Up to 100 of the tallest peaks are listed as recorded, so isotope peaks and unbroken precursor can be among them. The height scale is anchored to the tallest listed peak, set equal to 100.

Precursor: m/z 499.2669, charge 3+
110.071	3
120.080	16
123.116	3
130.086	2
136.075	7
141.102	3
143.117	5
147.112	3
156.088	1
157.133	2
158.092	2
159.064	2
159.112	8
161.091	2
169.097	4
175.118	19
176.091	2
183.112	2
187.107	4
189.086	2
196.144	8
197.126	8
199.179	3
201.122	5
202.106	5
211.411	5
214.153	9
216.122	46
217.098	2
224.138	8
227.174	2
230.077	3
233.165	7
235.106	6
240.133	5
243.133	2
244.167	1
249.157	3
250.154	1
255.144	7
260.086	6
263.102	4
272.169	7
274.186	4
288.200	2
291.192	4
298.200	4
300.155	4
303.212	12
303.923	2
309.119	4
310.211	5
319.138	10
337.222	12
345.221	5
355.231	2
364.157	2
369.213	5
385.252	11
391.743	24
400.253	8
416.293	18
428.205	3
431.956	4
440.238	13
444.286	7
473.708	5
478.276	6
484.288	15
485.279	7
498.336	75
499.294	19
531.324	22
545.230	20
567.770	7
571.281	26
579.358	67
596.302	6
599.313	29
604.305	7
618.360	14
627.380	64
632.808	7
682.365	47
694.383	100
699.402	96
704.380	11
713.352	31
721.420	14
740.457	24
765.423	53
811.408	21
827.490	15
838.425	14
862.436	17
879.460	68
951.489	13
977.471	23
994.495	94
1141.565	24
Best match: QLIFDNADYIKR
Posterior probability: 0.99
Not ruled out: n/a
PTMs: none | Molecular formula: C68H106N18O20 | Calculated mass: 1494.7831 Da | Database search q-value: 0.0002 | From protein: leucine--tRNA ligase (PPAR00522_LOCUS6220, A0A7S0UUZ6) | Location: 1062-1073 | Order taken from the database: Q1-I3
Matched peaks:
* 175.118 = y1
* 303.212 = y2
* 416.293 = y3
* 579.358 = y4
* 694.383 = y5
* 765.423 = y6
* 879.460 = y7
* 440.238 = y7²⁺
* 994.495 = y8
* 1141.565 = y9
* 571.281 = y9²⁺
* 355.231 = b3
* 158.092 = y1-NH3
* 862.436 = y7-NH3
* 977.471 = y8-NH3
* 224.138 = b2-H2O
* 337.222 = b3-H2O
* 484.288 = b4-H2O
* 485.279 = b4-NH3
* 599.313 = b5-H2O
* 713.352 = b6-H2O
* 214.153 = a2
* 199.179 = internal-LI-CO
* 227.174 = internal-LI
* 230.077 = internal-DN
* 235.106 = internal-FD-CO
* 263.102 = internal-FD
* 120.080 = F immonium
* 136.075 = Y immonium

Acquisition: The analysed material came from Polytomella sp. SAG 198.80. Experimental condition: strain: SAG 198.80; material: cells; medium: HBP medium with butyrate (1 gC/L); time: exponential growth phase. The protease here was trypsin. Recorded on Q Exactive HF.